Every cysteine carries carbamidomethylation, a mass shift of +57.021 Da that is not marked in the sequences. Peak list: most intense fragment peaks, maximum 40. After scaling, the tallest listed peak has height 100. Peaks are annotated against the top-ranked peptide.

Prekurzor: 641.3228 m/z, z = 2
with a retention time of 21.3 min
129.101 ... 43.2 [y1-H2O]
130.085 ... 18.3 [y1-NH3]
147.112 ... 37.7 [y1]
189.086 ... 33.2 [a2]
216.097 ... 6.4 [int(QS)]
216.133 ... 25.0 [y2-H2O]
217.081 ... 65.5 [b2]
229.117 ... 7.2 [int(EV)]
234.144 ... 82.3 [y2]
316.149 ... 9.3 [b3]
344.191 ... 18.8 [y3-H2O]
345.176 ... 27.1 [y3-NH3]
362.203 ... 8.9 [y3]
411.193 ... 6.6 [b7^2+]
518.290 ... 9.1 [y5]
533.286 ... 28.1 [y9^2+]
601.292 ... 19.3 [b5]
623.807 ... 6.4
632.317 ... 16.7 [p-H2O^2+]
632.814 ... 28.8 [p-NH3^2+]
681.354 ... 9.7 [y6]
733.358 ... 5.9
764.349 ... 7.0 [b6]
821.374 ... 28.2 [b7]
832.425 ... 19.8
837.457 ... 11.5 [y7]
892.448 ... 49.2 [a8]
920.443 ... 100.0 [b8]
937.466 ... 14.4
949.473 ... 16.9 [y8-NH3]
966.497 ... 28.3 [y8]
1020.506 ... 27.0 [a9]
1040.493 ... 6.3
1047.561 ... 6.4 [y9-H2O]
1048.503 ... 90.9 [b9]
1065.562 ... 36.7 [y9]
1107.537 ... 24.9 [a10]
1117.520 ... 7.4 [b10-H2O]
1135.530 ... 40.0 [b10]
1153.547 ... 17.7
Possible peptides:
* SEVERYGVQSK - 99%
Theoretical neutral mass: 1280.6361 Da; Mass error: -3.9 ppm; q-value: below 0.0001; Neutral mass: 1280.631 Da; Order not fixed by the main ion series: S1-E2

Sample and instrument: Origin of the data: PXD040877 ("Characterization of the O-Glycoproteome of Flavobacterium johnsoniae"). The analysed material came from Flavobacterium johnsoniae UW101. Sample conditions: strain: UW101; extract: SDS-PAGE gel bands, trypsin digest. Proteolysis: trypsin. The mass spectrometer used for acquisition was Orbitrap Fusion Lumos.